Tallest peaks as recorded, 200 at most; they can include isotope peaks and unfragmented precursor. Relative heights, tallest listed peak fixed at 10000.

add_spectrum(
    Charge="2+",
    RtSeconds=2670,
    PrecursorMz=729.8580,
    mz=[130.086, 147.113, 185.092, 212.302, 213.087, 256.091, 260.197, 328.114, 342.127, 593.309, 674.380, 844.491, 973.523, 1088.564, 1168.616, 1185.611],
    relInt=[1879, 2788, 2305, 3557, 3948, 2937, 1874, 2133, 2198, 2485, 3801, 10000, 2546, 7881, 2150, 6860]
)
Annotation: y1 at 147.113, y2 at 260.197, y6 at 674.380, y8 at 844.491, y9 at 973.523, y10 at 1088.564, y11 at 1185.611, y11 2+ at 593.309, y1-NH3 at 130.086, b3-H2O at 256.091, internal-DP-CO at 185.092, internal-DP at 213.087, internal-DPD at 328.114, internal-PDE at 342.127
Likeliest peptide: ASDPDEGLTQANIK, confident
Calculated monoisotopic mass: 1457.6998 Da
Mass error: +1.1 ppm
Intensity explained: 90%
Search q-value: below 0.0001

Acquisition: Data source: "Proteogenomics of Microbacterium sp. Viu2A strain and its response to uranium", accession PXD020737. The sample comes from Microbacterium sp. Sample conditions: strain: Viu2A. Protein digestion was performed with trypsin. Instrument of acquisition: Q Exactive HF.